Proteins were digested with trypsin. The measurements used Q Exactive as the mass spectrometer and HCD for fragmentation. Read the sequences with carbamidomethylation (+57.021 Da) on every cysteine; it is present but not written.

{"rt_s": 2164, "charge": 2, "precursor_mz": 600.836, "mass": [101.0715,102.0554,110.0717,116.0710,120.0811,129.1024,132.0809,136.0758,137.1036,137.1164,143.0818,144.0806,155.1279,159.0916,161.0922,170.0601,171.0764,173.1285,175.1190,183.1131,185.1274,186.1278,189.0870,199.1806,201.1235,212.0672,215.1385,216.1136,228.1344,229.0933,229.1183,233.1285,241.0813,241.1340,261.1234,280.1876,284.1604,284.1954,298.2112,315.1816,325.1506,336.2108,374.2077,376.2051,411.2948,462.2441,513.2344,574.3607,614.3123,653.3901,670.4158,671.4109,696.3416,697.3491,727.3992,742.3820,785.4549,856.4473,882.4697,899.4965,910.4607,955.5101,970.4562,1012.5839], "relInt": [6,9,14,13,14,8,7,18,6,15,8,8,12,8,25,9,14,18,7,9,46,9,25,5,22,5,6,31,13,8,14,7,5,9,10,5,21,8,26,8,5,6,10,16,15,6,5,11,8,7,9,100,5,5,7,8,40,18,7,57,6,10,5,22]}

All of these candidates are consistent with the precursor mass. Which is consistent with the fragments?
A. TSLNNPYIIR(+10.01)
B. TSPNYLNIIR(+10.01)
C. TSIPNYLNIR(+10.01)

Answer: A, TSLNNPYIIR(+10.01).

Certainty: confident, 99%
What each peak is: 185.1274 (y1), 298.2112 (y2), 411.2948 (y3), 574.3607 (y4), 671.4109 (y5), 336.2108 (y5^2), 785.4549 (y6), 899.4965 (y7), 1012.5839 (y8), 189.0870 (b2), 882.4697 (y7-NH3), 171.0764 (b2-H2O), 284.1604 (b3-H2O), 513.2344 (b5-NH3), 161.0922 (a2), 173.1285 (internal-SL-CO), 183.1131 (internal-SL-H2O), 201.1235 (internal-SL), 228.1344 (internal-LN), 229.0933 (internal-NN), 233.1285 (internal-PY-CO), 261.1234 (internal-PY), 374.2077 (internal-PYI), 136.0758 (immonium Y)